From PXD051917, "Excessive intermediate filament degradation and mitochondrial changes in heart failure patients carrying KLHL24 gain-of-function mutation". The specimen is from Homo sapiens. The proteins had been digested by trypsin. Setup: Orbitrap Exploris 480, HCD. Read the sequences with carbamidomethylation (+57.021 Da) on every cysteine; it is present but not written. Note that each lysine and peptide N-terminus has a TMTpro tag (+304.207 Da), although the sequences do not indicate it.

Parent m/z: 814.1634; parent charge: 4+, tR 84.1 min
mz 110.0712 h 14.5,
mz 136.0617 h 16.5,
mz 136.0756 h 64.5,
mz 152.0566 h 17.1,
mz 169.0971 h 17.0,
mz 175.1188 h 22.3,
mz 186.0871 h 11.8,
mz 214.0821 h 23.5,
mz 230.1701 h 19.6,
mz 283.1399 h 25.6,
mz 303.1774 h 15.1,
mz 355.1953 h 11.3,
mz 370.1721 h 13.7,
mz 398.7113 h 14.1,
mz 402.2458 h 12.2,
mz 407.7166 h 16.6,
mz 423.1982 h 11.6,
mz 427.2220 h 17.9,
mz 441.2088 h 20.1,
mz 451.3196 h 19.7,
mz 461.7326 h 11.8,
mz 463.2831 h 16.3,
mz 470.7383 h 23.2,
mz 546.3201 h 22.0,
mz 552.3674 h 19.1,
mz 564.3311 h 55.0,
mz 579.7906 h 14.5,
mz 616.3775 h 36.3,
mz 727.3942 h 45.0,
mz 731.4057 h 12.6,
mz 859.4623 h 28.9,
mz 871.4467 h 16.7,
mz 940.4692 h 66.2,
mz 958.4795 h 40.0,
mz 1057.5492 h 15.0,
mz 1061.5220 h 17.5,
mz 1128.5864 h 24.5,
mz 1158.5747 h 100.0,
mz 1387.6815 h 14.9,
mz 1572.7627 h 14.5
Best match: SATYSGSVAPANSALGQTQPSDQDTLVQR
Estimated confidence: confident, 99%
Modified residues: only the fixed ones | Chemical formula: C130[13C]7H222N38[15N]2O51 | Theoretical neutral mass: 3252.6183 Da | Precursor mass error: +1.9 ppm | Share of listed intensity explained: 77% | Bond coverage: 17 of 28 | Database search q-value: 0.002 | Protein: PDZ and LIM domain protein 5 (PDLIM5, Q96HC4) | Species: Homo sapiens | Termini: one end was not made by the enzyme
Explained peaks:
| m/z | ion |
|---|---|
| 136.08 | immonium Y |
| 169.10 | int. AP |
| 175.12 | y1 |
| 186.09 | int. AN |
| 283.14 | int. PAN |
| 303.18 | y2 |
| 355.20 | int. SVAP |
| 370.17 | int. PANS |
| 402.25 | y3 |
| 441.21 | int. PANSA |
| 463.28 | b2 |
| 546.32 | b3-H2O |
| 564.33 | b3 |
| 579.79 | y10 2+ |
| 616.38 | y5 |
| 727.39 | b4 |
| 731.41 | y6 |
| 859.46 | y7 |
| 871.45 | b6 |
| 940.47 | b7-H2O |
| 958.48 | b7 |
| 1057.55 | b8 |
| 1061.52 | y9 |
| 1128.59 | b9 |
| 1158.57 | y10 |
| 1387.68 | y12 |
| 1572.76 | y14 |